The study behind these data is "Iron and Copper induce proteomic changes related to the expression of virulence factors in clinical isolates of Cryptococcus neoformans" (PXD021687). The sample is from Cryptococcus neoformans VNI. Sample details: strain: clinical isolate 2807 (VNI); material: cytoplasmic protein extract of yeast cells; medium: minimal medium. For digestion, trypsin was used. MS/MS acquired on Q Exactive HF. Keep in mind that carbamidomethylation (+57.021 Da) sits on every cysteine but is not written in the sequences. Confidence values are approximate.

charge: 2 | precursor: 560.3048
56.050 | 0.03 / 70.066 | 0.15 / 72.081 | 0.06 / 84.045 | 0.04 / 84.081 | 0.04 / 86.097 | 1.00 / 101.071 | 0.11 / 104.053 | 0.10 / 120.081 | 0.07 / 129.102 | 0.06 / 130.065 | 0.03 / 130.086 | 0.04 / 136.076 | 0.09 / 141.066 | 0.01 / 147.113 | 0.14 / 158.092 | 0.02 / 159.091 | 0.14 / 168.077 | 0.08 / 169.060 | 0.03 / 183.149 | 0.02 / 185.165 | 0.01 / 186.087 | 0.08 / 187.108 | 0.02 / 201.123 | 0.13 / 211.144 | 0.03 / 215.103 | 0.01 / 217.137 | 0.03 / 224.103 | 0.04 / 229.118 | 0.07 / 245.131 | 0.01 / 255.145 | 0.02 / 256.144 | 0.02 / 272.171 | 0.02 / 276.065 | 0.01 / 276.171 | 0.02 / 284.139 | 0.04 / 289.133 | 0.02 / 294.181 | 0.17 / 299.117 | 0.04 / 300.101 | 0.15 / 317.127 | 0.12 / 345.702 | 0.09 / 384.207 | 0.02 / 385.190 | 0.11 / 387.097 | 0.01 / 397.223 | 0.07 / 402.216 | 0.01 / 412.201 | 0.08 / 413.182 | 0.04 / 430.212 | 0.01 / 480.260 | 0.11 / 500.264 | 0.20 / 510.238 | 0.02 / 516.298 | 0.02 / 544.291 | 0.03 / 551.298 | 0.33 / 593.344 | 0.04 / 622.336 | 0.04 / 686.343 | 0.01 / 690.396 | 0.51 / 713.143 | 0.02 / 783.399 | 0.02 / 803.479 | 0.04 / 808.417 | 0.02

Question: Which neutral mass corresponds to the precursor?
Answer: (m/z − 1.00728) × 2 = 1118.595 Da.

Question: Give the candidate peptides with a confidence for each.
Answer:
* QGMLPLWFK (almost certain, 99%)

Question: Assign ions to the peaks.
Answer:
- 147.113: y1
- 294.181: y2
- 480.260: y3
- 593.344: y4
- 690.396: y5
- 345.702: y5^2
- 803.479: y6
- 186.087: b2
- 317.127: b3
- 430.212: b4
- 129.102: y1-H2O
- 130.086: y1-NH3
- 276.171: y2-H2O
- 168.077: b2-H2O
- 169.060: b2-NH3
- 299.117: b3-H2O
- 300.101: b3-NH3
- 412.201: b4-H2O
- 413.182: b4-NH3
- 510.238: b5-NH3
- 622.336: b6-H2O
- 808.417: b7-H2O
- 101.071: a1
- 158.092: a2
- 289.133: a3
- 402.216: a4
- 551.298: p-H2O^2
- 183.149: int LP-CO
- 211.144: int LP
- 217.137: int ML-CO
- 245.131: int ML
- 397.223: int PLW
- 544.291: int PLWF
- 70.066: immonium P
- 84.045: immonium Q-NH3
- 84.081: immonium K-NH3
- 86.097: immonium L/I
- 104.053: immonium M
- 120.081: immonium F
- 159.091: immonium W